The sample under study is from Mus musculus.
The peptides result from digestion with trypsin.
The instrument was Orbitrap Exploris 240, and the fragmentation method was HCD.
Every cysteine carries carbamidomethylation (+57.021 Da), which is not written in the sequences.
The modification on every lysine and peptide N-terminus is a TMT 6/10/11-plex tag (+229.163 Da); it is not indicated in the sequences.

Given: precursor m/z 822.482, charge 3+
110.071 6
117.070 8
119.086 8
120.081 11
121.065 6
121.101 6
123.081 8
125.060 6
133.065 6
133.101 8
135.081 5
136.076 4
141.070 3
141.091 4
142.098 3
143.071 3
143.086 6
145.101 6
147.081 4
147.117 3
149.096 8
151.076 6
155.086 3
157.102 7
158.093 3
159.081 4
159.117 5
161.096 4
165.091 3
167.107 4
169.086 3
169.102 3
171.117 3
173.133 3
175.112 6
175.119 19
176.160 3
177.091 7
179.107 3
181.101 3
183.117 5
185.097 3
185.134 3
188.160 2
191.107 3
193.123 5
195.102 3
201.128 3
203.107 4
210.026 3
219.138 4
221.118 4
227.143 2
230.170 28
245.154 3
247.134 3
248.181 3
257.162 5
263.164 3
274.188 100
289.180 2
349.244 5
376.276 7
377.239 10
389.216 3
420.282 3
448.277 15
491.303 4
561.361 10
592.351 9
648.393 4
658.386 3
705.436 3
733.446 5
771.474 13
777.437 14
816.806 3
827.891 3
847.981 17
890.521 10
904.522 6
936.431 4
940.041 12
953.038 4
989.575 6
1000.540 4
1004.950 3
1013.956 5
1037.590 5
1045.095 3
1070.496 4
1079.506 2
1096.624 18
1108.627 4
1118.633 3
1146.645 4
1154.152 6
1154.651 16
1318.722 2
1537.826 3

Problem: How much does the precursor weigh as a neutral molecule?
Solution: Result 2464.424 Da; calc: (m/z − 1.00728) × 3.

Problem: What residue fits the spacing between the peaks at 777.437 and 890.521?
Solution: They sit 113.084 apart, and that matches leucine or isoleucine (L/I) (residue mass 113.084).

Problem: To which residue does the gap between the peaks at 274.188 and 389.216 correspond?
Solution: Measured gap 115.028 versus residue mass 115.027: a match to aspartate (D).

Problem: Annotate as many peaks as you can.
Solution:
y1 +R: 175.119
y2 +V: 274.188
y3 +D: 389.216
y6 +AVV: 658.386
y7 +L: 771.474
y9 +ND: 1000.540
y15(2+): 953.038
y17(2+) +AI: 1045.095
b1 +F: 377.239
b2 +A: 448.277
b3 +I: 561.361
b4 +S: 648.393
b5 +E: 777.437
b6 +L: 890.521
b7 +F: 1037.590
b8 +A: 1108.627
b9(2+) +K: 733.446
b11(2+) +ND: 847.981
b12(2+) +L: 904.522
b13(2+) +A: 940.041
b14(2+) +V: 989.575
b16(2+) +VD: 1096.624
y1-NH3: 158.093
y2-NH3: 257.162
a1: 349.244
a2: 420.282
precursor-NH3(3+): 816.806
immonium F: 120.081
tag ion: 230.170

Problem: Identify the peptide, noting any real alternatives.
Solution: FAISELFAKNDLAVVDVR (almost certain, 99%)

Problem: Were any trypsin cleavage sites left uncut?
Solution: No cut occurred after K9, so the count is 1.

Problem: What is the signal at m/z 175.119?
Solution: Assignment for m/z 175.119: y1, i.e. the last residue (R), charge 1+.